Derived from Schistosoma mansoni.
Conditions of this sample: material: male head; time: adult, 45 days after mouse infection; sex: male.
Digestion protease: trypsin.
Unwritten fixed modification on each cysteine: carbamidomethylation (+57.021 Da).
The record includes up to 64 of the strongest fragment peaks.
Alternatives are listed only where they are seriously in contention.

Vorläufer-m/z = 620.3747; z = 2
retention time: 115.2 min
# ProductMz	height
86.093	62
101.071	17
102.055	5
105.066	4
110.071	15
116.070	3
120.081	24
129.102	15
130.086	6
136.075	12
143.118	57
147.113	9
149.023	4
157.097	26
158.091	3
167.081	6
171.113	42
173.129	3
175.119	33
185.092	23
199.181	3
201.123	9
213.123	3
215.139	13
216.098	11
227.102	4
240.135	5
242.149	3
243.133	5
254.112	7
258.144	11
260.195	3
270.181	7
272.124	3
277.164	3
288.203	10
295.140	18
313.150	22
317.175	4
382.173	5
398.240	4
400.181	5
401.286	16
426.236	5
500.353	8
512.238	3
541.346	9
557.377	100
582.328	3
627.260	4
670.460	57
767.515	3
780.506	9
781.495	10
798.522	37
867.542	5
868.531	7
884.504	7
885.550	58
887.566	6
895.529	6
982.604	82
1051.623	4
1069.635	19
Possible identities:
1. GLSPSQIGVILR | 0.99
Modifications: none
Calculated monoisotopic mass: 1238.7347 Da
Cleavages seen: 10 of 11
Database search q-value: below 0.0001
Order not shown by the fragments: G1-L2
Peak identities:
- Q immonium, 101.07
- internal GV-CO, 129.10
- a2, 143.12
- internal GV, 157.10
- y1-NH3, 158.09
- internal SP-H2O, 167.08
- b2, 171.11
- internal LS-CO, 173.13
- y1, 175.12
- internal SP, 185.09
- internal LS, 201.12
- internal SQ, 216.10
- b3-H2O, 240.14
- internal QI, 242.15
- internal SPS-H2O, 254.11
- b3, 258.14
- internal IGV, 270.18
- internal SPS, 272.12
- y2, 288.20
- internal PSQ-H2O, 295.14
- internal PSQ, 313.15
- internal QIGV, 398.24
- internal SPSQ, 400.18
- y3, 401.29
- internal PSQI, 426.24
- y4, 500.35
- y5, 557.38
- internal PSQIGV, 582.33
- y6, 670.46
- y7-NH3, 781.50
- y7, 798.52
- y8-H2O, 867.54
- y8-NH3, 868.53
- y8, 885.55
- y9, 982.60
- y10-H2O, 1051.62
- y10, 1069.64